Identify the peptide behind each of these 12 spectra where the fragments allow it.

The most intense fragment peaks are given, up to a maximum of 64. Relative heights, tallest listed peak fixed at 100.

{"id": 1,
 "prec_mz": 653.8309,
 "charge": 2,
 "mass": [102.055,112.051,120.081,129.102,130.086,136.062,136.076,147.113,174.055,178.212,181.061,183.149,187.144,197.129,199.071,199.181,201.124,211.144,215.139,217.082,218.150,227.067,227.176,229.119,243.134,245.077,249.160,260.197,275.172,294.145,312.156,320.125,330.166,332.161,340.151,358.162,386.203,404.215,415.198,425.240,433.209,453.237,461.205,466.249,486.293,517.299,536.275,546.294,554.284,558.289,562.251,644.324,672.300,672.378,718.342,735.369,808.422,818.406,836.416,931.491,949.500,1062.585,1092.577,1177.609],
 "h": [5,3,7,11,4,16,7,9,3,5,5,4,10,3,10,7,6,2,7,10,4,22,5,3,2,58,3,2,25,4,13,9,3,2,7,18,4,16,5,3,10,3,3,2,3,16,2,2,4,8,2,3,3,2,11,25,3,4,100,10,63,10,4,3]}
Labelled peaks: 147.11 [y1+], 218.15 [y2+], 836.42 [y7+], 949.50 [y8+], 1062.59 [y9+], 1177.61 [y10+], 245.08 [b2+], 358.16 [b3+], 129.10 [y1-H2O+], 130.09 [y1-NH3+], 201.12 [y2-NH3+], 227.07 [b2-H2O+], 340.15 [b3-H2O+], 453.24 [b4-H2O+], 102.06 [a1+], 217.08 [a2+], 330.17 [a3+], 199.18 [int LL-CO], 227.18 [int LL], 229.12 [int N[Deamidated]L], 120.08 [imm. F]
Rank 1: EN[Deamidated]LLFN[Deamidated]QLN[Deamidated]AK
Certainty: 75%
Competing matches: EN[Deamidated]LLFNQ[Deamidated]LN[Deamidated]AK (15%); EN[Deamidated]LLFN[Deamidated]Q[Deamidated]LNAK (10%)
Same sequence; the site is what is uncertain.
Neutral mass: 1305.647 Da

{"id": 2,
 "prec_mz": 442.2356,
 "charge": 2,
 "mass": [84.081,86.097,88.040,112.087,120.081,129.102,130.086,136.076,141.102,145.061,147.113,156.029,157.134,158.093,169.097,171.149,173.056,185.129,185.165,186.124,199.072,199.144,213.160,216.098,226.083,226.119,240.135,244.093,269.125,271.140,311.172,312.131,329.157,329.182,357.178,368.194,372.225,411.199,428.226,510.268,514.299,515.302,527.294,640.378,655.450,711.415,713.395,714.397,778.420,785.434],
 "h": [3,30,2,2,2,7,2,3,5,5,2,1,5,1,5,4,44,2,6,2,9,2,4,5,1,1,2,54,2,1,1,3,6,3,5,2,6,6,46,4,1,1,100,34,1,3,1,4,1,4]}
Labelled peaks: -
Rank 1: unassigned
Neutral mass: 882.457 Da

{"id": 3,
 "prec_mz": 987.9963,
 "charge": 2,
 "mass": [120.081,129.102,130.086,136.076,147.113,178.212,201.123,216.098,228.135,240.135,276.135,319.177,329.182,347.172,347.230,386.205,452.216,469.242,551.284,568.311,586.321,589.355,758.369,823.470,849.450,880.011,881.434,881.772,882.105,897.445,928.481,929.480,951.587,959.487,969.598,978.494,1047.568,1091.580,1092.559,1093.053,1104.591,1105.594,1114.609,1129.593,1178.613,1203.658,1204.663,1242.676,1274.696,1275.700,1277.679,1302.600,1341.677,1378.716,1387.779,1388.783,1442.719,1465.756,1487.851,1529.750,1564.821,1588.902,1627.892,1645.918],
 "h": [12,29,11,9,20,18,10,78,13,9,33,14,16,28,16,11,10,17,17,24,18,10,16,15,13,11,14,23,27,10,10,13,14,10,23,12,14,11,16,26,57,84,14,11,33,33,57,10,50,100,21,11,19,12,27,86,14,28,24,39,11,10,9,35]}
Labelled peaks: 147.11 [y1+], 849.45 [y7+], 978.49 [y8+], 1091.58 [y9+], 1178.61 [y10+], 1341.68 [y11+], 1442.72 [y12+], 1529.75 [y13+], 276.14 [b3+], 347.17 [b4+], 129.10 [y1-H2O+], 130.09 [y1-NH3+], 1114.61 [y10-CH4SO+], 1277.68 [y11-CH4SO+], 1378.72 [y12-CH4SO+], 1465.76 [y13-CH4SO+], 1564.82 [y14-CH4SO+], 319.18 [a4+], 120.08 [imm. F], 136.08 [imm. Y]
Rank 1: FAGAVSTYSIEALM[Oxidation]QDKK
Certainty: 99%
Competing matches: nothing close
Elemental formula: C87H139N21O29S; Neutral mass: 1973.978 Da

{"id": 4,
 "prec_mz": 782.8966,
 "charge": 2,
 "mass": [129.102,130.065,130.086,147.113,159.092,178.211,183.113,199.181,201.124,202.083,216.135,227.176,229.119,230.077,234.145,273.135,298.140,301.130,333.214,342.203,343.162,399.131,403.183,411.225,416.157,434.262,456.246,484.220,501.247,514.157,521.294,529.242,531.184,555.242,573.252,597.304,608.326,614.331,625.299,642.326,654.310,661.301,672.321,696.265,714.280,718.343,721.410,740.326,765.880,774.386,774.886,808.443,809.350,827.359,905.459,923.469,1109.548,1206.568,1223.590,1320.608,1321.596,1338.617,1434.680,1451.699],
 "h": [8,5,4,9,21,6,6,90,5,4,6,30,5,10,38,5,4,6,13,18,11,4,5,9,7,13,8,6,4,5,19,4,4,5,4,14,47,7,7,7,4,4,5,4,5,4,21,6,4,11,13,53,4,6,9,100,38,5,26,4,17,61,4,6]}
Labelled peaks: -
Rank 1: unidentified
Neutral mass: 1563.779 Da

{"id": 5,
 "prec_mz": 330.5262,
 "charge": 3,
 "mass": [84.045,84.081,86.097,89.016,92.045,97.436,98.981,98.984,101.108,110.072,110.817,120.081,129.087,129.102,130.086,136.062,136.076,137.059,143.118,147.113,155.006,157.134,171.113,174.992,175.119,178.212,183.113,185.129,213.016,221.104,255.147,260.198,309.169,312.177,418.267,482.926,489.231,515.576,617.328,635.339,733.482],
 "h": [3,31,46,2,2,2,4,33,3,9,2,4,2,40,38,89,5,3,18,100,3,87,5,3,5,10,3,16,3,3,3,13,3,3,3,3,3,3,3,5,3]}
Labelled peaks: -
Rank 1: no peptide assigned
Neutral mass: 988.557 Da

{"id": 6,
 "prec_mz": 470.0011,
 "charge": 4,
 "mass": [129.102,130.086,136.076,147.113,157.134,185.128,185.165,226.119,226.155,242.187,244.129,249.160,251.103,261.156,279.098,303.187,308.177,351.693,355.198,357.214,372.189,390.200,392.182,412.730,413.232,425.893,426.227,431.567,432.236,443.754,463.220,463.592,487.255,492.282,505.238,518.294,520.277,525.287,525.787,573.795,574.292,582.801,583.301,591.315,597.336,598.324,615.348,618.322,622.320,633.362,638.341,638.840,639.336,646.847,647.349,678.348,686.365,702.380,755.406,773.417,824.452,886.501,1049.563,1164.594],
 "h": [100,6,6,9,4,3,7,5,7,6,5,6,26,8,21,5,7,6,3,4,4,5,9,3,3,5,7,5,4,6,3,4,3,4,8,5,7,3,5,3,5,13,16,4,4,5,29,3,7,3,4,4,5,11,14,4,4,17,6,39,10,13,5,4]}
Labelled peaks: -
Rank 1: none found
Neutral mass: 1875.975 Da

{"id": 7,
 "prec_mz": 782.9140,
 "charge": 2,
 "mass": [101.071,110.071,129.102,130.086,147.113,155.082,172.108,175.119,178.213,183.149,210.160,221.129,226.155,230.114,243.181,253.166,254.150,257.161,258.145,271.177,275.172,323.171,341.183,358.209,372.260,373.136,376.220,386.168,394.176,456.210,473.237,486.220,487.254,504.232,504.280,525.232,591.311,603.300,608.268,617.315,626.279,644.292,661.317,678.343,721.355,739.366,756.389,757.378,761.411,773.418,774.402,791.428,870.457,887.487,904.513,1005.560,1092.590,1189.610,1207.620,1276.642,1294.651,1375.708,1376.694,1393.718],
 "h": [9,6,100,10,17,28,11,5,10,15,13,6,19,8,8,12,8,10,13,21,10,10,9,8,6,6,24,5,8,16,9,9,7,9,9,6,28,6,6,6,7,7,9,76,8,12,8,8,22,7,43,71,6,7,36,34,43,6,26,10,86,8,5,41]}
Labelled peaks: -
Rank 1: not identified
Neutral mass: 1563.813 Da

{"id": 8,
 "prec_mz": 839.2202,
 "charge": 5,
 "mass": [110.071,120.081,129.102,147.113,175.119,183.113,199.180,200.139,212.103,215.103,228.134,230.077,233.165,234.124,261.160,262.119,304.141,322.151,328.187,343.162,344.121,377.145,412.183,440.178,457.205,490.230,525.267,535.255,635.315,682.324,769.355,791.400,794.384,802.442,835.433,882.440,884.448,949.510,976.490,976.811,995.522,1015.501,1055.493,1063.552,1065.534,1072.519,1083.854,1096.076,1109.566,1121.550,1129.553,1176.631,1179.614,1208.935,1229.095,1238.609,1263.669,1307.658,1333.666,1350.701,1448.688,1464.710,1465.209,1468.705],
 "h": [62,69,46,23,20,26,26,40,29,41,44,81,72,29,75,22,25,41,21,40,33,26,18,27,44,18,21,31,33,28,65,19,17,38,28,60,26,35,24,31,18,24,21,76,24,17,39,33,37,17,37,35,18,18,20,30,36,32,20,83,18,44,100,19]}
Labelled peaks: -
Rank 1: none found
Neutral mass: 4191.065 Da

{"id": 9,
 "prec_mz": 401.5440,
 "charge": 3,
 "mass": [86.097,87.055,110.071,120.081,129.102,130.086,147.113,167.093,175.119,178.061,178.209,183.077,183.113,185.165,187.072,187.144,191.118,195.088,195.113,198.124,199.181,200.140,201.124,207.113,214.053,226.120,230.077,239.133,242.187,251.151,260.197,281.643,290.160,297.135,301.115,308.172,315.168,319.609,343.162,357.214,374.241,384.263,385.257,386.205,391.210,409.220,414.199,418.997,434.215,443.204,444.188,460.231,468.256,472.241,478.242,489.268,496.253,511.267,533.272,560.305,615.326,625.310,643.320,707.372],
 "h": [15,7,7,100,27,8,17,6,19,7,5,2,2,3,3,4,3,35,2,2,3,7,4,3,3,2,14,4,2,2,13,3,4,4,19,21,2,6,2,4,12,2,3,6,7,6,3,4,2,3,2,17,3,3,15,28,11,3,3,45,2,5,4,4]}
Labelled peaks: 147.11 [y1+], 191.12 [y3++], 290.16 [b4++], 707.37 [b5+], 129.10 [y1-H2O+], 130.09 [y1-NH3+], 478.24 [y4-NH3+], 281.64 [b4-NH3++], 86.10 [imm. L/I], 87.06 [imm. N], 110.07 [imm. H]
Rank 1: KRLT[Phospho]QNPHK at M+1
Certainty: 65%
Competing matches: KRLT[Phospho]QN[Deamidated]PHK (25%)
The 1 Da shift has two readings: isotope or deamidation.
Neutral mass: 1201.610 Da (M+1 peak)

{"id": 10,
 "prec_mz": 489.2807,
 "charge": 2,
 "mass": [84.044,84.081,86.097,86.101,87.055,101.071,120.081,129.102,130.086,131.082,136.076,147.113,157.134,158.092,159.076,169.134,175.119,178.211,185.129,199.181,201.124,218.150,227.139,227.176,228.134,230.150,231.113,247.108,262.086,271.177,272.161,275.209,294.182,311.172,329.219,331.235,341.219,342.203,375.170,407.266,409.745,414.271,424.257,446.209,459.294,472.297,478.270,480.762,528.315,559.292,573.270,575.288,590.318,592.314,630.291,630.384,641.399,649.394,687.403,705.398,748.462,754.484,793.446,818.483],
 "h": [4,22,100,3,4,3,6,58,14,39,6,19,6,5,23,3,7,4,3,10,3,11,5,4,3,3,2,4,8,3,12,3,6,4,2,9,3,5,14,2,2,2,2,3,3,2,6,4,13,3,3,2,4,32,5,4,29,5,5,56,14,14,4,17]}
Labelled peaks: 147.11 [y1+], 218.15 [y2+], 331.24 [y3+], 478.27 [y4+], 592.31 [y5+], 705.40 [y6+], 818.48 [y7+], 409.75 [y7++], 159.08 [b2+], 272.16 [b3+], 129.10 [y1-H2O+], 130.09 [y1-NH3+], 201.12 [y2-NH3+], 414.27 [y4-CH4SO+], 528.32 [y5-CH4SO+], 575.29 [y5-NH3+], 641.40 [y6-CH4SO+], 754.48 [y7-CH4SO+], 131.08 [a2+], 157.13 [int AI-CO], 185.13 [int AI], 199.18 [int IL-CO], 227.18 [int IL], 228.13 [int LN], 262.09 [int NM[Oxidation]], 341.22 [int ILN], 375.17 [int LNM[Oxidation]], 446.21 [int NM[Oxidation]IA], 84.08 [imm. K-NH3], 86.10 [imm. L/I], 87.06 [imm. N]
Rank 1: SAILNM[Oxidation]IAK at M+1
Certainty: 99%
Competing matches: nothing close
Elemental formula: C42H77N11O13S; Neutral mass: 976.547 Da (M+1 peak)

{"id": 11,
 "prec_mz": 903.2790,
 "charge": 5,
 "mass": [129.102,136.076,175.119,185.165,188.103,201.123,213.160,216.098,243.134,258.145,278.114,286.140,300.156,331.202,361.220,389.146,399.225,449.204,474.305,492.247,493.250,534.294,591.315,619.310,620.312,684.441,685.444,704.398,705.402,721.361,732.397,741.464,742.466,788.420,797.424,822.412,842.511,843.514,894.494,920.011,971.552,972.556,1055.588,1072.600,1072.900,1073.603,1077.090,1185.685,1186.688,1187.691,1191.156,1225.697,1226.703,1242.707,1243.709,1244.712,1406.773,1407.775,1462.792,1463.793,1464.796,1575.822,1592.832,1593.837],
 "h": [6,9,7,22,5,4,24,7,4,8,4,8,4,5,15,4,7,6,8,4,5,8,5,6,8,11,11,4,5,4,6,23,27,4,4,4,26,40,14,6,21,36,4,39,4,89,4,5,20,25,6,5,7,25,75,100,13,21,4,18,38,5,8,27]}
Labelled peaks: -
Rank 1: unknown
Neutral mass: 4511.359 Da

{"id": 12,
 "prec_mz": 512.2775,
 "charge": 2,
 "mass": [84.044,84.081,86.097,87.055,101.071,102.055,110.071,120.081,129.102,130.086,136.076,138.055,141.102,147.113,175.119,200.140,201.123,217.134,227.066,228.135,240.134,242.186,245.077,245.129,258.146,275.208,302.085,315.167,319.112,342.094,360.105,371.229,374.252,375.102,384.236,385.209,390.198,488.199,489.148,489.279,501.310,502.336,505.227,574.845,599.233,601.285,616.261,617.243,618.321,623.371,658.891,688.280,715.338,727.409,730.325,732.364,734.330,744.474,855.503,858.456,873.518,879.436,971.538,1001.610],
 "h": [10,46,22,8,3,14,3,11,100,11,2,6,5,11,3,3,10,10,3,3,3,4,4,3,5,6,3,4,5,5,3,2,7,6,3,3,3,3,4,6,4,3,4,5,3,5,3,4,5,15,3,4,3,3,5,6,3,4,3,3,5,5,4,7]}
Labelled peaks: -
Rank 1: no reliable match
Neutral mass: 1022.540 Da

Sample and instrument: Sample organism: Borreliella burgdorferi.